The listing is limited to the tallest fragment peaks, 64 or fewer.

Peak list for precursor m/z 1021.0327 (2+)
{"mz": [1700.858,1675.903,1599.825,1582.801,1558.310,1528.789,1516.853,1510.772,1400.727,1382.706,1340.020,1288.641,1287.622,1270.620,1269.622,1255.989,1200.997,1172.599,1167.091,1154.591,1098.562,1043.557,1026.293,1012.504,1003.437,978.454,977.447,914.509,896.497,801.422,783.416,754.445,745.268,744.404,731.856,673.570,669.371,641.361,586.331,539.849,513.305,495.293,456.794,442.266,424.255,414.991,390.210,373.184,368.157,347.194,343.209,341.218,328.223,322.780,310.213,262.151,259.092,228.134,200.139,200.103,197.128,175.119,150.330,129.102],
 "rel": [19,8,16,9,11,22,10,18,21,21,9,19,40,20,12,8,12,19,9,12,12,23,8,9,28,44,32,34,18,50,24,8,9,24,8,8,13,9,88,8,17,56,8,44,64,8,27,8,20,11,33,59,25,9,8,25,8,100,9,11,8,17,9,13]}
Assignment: (+43.01)-AILTAQLDEELGGTPVQSR
How sure: very strong
From protein: Gelsolin (GSN, P06396)
Residues: 507-525
Order taken from the database: A1-I2, G13-T14, P15-V16
Fragment ions: 228.13 -> b2+, 586.33 -> y5+, 424.26 -> b4-H2O+, 341.22 -> b3+, 495.29 -> b5-H2O+, 801.42 -> y8+, 442.27 -> b4+, 1287.62 -> y12+, 914.51 -> y9+, 390.21 -> y3+, 328.22 -> int. ILT, 262.15 -> y2+, 783.42 -> y8-H2O+, 744.40 -> y7+, 1043.56 -> y10+, 1400.73 -> y13+, 1382.71 -> y13-H2O+, 1172.60 -> y11+, 1700.86 -> y16+, 1510.77 -> y14-H2O+, 896.50 -> y9-H2O+, 175.12 -> y1+, 513.31 -> b5+, 1599.83 -> y15+, 669.37 -> y6-H2O+, 1269.62 -> y12-H2O+, 1154.59 -> y11-H2O+, 200.10 -> int. AQ, 1012.50 -> precursor-NH3++, 641.36 -> b6+, 200.14 -> a2+, 373.18 -> y3-NH3+, 310.21 -> int. ILT-H2O, 197.13 -> int. PV, 259.09 -> int. EE, 754.45 -> b7+

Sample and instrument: The sample analysed here came from Homo sapiens. The method of fragmentation was HCD.